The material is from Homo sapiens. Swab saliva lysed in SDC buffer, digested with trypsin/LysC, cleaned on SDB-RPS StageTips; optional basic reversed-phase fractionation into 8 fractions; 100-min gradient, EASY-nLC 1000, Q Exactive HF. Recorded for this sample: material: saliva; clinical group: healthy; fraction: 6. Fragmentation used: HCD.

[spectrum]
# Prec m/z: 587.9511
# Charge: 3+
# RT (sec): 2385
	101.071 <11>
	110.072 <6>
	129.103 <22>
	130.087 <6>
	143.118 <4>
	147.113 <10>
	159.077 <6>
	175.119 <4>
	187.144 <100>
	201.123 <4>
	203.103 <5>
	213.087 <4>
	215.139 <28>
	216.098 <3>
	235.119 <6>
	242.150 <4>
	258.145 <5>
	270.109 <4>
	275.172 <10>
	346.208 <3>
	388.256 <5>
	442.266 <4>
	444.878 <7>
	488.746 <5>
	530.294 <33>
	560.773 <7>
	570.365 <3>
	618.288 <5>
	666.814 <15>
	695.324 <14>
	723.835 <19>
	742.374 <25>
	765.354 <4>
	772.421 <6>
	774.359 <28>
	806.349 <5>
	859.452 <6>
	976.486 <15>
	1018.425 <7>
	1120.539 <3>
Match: TLTGGPDGSPHPDPSAGAK (0.99)
Modified residues: none; Formula: C74H116N22O28; Calculated monoisotopic mass: 1760.8329 Da; Share of listed intensity explained: 85%; Backbone bonds with an ion: 12 of 18; Source protein: Corneodesmosin (CDSN, Q15517); Taxon: Homo sapiens; Neutral mass: 1760.831 Da
Annotated peaks: 110.07 is imm. H | 129.10 is y1-H2O+ | 130.09 is y1-NH3+ | 147.11 is y1+ | 159.08 is TG internal | 187.14 is a2+ | 201.12 is y2-NH3+ | 213.09 is PD internal | 215.14 is b2+ | 216.10 is TGG internal | 235.12 is PH internal | 258.15 is y3-NH3+ | 270.11 is GPD internal | 275.17 is y3+ | 346.21 is y4+ | 488.75 is y10++ | 530.29 is y6+ | 560.77 is y12++ | 618.29 is y13++ | 666.81 is y14++ | 695.32 is y15++ | 723.84 is y16++ | 742.37 is y8+ | 765.35 is y17-H2O++ | 774.36 is y17++ | 976.49 is y10+ | 1120.54 is y12+